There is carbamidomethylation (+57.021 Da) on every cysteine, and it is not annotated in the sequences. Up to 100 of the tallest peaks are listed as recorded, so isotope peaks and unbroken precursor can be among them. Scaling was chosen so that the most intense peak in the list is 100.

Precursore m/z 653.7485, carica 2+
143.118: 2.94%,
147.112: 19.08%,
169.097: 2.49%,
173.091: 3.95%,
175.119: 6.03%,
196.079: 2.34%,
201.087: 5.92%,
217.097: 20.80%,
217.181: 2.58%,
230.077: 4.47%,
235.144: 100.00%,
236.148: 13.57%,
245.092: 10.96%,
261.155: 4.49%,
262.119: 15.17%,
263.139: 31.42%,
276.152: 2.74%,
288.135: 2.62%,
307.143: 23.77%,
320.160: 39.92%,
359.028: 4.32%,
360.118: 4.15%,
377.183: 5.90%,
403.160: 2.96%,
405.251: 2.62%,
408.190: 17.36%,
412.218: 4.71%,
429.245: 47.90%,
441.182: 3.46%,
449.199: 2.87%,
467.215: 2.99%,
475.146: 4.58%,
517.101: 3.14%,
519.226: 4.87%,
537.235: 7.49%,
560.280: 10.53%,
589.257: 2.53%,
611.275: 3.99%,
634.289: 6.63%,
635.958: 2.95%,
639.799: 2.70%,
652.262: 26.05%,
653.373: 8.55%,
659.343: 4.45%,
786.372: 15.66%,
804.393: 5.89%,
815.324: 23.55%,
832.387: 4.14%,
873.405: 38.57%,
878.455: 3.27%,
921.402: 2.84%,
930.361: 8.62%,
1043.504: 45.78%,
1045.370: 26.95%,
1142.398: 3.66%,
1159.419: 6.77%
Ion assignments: [(147.112, "y1"), (307.143, "y2"), (408.190, "y3"), (537.235, "y4"), (815.324, "y6"), (1045.370, "y8"), (1159.419, "y9"), (262.119, "b2"), (519.226, "y4-H2O"), (1142.398, "y9-NH3"), (245.092, "b2-NH3"), (360.118, "b3-NH3"), (475.146, "b4-NH3")]
Best candidate: FNDDYDETCK [confident]
PTMs: only the fixed ones
Precursor mass error: +0.4 ppm
Cleavages seen: 7 of 9
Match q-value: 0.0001
From protein: Bms1-type G domain-containing protein (CELE_Y61A9LA.10, Q9N306)
Residues: 611-620
Taxon: Caenorhabditis elegans
Observed mass: 1305.482 Da
Residues the ladder does not order: Y5-D6

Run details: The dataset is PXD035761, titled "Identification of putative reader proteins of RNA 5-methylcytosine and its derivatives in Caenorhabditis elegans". Sample origin: Caenorhabditis elegans. Proteins were cut into peptides with trypsin. These spectra were measured on Q Exactive. These are deconvoluted peaks, so an ion of higher charge, the precursor included, can appear at its 1+ m/z.